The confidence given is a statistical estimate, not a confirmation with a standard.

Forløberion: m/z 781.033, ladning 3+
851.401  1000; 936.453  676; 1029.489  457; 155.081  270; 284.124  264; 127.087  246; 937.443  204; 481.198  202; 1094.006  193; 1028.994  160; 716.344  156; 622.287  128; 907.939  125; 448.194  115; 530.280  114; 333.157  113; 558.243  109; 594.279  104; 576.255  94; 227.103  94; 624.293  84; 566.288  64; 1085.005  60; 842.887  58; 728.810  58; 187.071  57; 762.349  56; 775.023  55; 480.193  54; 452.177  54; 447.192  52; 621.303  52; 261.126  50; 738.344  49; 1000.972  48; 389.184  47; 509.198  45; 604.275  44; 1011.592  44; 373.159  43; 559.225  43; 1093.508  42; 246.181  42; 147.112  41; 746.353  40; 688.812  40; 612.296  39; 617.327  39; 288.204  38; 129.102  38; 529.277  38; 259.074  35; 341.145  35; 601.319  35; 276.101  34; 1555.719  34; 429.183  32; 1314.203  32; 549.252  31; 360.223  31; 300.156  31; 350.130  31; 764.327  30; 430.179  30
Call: GPEGQ(+0.98)GLPEVETREDEEQNVK
Confidence in the match: very high
Other contenders: none
Formula: C96H153N27O41 | Theoretical neutral mass: 2340.0717 Da | Backbone bonds with an ion: 13 of 20 | Protein: Coiled-coil domain-containing protein 93 (CCDC93, Q567U6) | Residues: 6-26 | Taxon: Homo sapiens | Order not fixed by the main ion series: G1-P2, P8-E9, T12-E16, E17-Q18
Annotation: y14++ (851.401) | y16++ (936.453) | y18++ (1029.489) | b2 (155.081) | b3 (284.124) | a2 (127.087) | y19++ (1094.006) | b7-H2O (622.287) | y15++ (907.939) | int PE (227.103) | y10++ (624.293) | y19-H2O++ (1085.005) | y14-NH3++ (842.887) | int EG (187.071) | prec-H2O+++ (775.023) | b5-H2O (452.177) | y12++ (738.344) | y17++ (1000.972) | b6-H2O (509.198) | y2 (246.181) | y1 (147.112) | y11++ (688.812) | y5 (617.327) | y1-H2O (129.102) | b4 (341.145) | y3 (360.223) | y5-H2O++ (300.156)

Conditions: Sample organism: Homo sapiens. The proteins had been digested by trypsin. MS2 fragmentation method: HCD.